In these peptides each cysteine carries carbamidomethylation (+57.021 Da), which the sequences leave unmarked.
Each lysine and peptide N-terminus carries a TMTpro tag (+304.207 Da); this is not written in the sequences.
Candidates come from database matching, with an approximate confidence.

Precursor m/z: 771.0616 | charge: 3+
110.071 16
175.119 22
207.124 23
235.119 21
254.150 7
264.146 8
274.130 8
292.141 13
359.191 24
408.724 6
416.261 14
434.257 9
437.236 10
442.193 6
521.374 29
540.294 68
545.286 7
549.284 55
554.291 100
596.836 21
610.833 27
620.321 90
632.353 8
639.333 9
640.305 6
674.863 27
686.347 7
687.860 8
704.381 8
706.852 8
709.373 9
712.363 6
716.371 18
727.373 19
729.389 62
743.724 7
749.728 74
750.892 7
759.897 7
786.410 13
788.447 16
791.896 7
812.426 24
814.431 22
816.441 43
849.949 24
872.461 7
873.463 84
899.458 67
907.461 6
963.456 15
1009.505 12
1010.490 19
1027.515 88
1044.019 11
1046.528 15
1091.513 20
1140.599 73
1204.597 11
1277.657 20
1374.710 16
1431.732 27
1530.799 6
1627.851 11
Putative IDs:
1) EDAPVGPHLQSM[Oxidation]PSEQIR, probability 99%
Elemental formula: C92[13C]7H160N26[15N]2O33S | Calculated mass: 2310.1599 Da | Matched intensity: 73% | Protein's organism: Mus musculus | Measured neutral mass: 2310.163 Da | Order not shown by the fragments: P4-V5, P7-H8, S11-M12, P13-E15, Q16-I17
Peaks accounted for: H immonium (110.071), y1+ (175.119), internal-PH-CO (207.124), internal-PH (235.119), internal-PVG (254.150), internal-GPH (292.141), y3+ (416.261), b1+ (434.257), internal-PSEQ (442.193), b8-H2O++ (545.286), b2+ (549.284), b8++ (554.291), b9++ (610.833), b3+ (620.321), b10++ (674.863), b11-H2O++ (709.373), y6-NH3+ (712.363), y6+ (729.389), precursor-CH4SO+++ (749.728), a5+ (788.447), b12++ (791.896), y7-CH4SO+ (812.426), b5+ (816.441), b6+ (873.463), y8-CH4SO+ (899.458), y8+ (963.456), y9-CH4SO+ (1027.515), y9+ (1091.513), y10-CH4SO+ (1140.599), y10+ (1204.597), y11-CH4SO+ (1277.657), y12-CH4SO+ (1374.710), y13-CH4SO+ (1431.732), y14-CH4SO+ (1530.799), y15-CH4SO+ (1627.851)

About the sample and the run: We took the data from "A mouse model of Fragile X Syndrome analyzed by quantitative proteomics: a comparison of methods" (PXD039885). The sample analysed here came from Mus musculus. The study compares seven quantitative proteomics strategies (label-free DDA, BoxCar, DIA, and several TMTpro methods including MS2, SPS-MS3, real-time search and complementary ion quantification) on cerebellum from wild type and Fmr1 knockout mice, a model of Fragile X Syndrome. Four biological replicates per genotype, each pooled from three mice, were prepared. In TMT runs all samples of both genotypes are multiplexed in one run. Conditions of this sample: material: cerebellum; tmt mix: wild type and Fmr1 knockout. The protease used was trypsin. Acquired on Orbitrap Eclipse with HCD.